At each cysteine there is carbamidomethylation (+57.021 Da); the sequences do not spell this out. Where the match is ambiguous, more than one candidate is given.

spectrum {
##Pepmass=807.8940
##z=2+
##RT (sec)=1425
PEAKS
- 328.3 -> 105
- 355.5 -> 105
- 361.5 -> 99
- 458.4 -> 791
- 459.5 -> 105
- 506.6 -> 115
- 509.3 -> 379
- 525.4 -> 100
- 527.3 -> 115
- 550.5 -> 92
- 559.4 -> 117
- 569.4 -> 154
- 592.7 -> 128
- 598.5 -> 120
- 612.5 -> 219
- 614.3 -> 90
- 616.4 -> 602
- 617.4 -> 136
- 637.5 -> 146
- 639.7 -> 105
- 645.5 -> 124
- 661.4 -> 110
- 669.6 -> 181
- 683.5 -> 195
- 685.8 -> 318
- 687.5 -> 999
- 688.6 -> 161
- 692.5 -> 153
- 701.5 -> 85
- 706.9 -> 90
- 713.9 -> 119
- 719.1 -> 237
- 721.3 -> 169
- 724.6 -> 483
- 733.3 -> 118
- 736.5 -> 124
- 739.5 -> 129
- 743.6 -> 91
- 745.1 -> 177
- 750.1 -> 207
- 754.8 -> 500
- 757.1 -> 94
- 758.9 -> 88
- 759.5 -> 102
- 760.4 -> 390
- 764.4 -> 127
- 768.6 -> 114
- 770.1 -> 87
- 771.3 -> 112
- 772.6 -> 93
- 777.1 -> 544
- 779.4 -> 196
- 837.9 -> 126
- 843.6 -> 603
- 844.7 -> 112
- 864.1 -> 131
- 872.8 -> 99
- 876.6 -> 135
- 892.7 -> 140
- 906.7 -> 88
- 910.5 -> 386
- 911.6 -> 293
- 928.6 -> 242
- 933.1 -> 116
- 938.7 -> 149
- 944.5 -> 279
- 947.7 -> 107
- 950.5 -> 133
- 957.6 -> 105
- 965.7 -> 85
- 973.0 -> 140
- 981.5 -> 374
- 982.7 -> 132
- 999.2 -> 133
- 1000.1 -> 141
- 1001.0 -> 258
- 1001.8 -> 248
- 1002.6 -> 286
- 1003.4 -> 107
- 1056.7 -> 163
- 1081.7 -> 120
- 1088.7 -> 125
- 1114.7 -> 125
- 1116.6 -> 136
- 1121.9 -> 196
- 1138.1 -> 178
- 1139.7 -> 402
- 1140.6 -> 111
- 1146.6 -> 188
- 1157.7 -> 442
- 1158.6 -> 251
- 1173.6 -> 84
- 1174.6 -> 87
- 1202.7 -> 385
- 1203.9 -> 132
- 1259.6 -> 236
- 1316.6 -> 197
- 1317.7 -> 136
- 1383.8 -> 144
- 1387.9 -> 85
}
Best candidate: AGVAGGGGSGTGVAGTPEGR (99%)
Mods: none
Calculated mass: 1613.7758 Da
Error: -1.4 ppm
Explained intensity: 45%
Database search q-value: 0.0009
Precursor neutral mass: 1613.773 Da
Specificity: one end was not made by the enzyme
Order taken from the database: A1-V3, G12-V13, G19-R20
Matched peaks:
- 687.5: y7+
- 458.4: y4+
- 843.6: y9+
- 616.4: y6+
- 1157.7: b16+
- 1139.7: b16-H2O+
- 910.5: b13-H2O+
- 1202.7: y14+
- 509.3: b8-H2O+
- 981.5: b14-H2O+
- 944.5: y10+
- 1158.6: b16+ M+1
- 928.6: b13+
- 1259.6: y15+
- 1316.6: y16+
- 1056.7: b15+
- 688.6: y7+ M+1
- 1383.8: b18+
- 617.4: y6+ M+1
- 1317.7: y16+ M+1
- 982.7: b14-H2O+ M+1
- 1203.9: y14+ M+1
- 1088.7: y12+
- 559.4: y5+
- 527.3: b8+
- 844.7: y9+ M+1
- 1140.6: b16-H2O+ M+1
- 328.3: a5+
- 459.5: y4+ M+1
- 361.5: y3+
- 772.6: b11+ or y19++
- 614.3: b9+
- 1387.9: y17+

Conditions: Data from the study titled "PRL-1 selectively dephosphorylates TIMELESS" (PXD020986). The material is from Drosophila melanogaster. The sample: strain: S2; material: cells, immunoprecipitated gel band. Proteins were cut into peptides with trypsin. The instrument in this experiment was LTQ Orbitrap Elite; ions were fragmented by CID. Fragment tolerance: 0.5 m/z.